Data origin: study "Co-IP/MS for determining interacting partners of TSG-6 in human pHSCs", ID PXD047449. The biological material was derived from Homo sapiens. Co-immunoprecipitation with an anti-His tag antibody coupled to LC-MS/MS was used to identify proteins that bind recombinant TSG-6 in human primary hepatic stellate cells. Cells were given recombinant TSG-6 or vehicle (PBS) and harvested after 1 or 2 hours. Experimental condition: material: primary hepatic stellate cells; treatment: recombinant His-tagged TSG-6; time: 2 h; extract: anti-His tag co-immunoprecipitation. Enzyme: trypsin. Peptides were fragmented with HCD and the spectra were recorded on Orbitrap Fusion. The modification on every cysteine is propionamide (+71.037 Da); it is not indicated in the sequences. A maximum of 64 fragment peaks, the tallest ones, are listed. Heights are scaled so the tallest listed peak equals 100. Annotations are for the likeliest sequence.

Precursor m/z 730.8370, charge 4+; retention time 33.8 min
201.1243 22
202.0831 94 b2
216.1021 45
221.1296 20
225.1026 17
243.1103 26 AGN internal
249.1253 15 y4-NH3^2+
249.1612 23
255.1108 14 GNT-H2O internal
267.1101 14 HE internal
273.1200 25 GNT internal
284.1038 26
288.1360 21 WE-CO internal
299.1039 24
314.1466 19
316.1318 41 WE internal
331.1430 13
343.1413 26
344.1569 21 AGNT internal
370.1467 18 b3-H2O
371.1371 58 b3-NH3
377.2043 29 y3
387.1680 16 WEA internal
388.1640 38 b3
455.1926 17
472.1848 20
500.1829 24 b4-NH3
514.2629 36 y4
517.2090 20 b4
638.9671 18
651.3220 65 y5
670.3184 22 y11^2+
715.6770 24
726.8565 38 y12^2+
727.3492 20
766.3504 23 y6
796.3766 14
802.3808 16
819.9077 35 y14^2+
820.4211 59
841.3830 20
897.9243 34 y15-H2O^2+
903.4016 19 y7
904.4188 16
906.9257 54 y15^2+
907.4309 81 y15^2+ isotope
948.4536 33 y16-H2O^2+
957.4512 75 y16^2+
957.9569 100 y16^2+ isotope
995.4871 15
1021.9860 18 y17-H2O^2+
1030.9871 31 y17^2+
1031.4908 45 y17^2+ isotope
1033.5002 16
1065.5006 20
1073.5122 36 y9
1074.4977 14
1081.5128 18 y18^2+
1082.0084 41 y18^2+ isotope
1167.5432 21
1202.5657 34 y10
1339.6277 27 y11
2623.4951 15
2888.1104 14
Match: SNWEAGNTFTCSVLHEGLHN[Deamidated]HHTEK
Conf.: confident
Mods: deamidation on N20
Molecular formula: C125H182N38O42S
Calculated mass: 2919.2995 Da
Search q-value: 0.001
Observed mass: 2919.319 Da
Order not fixed by the main ion series: S1-N2, A5-N7, S12-V13, G17-L18, T23-K25